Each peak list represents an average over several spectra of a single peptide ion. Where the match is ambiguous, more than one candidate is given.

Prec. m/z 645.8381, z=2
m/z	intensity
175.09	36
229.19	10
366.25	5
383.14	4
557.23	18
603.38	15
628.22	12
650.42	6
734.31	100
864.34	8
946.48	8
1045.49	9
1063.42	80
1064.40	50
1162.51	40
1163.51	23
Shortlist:
1. KVEAEPGYLER 90%
Elemental formula: C57H91N15O19
Cleavages seen: 4 of 10
Order not shown by the fragments: E3-E5, P6-E10
Fragment matches: 175.09 y1; 557.23 b5; 734.31 y6; 1045.49 y9-H2O; 1063.42 y9; 1064.40 y9 isotope; 1162.51 y10; 1163.51 y10 isotope

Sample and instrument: The sample was taken from Zea mays. Fragmentation method: HCD. The fragment scans are low resolution (about ±0.5 m/z).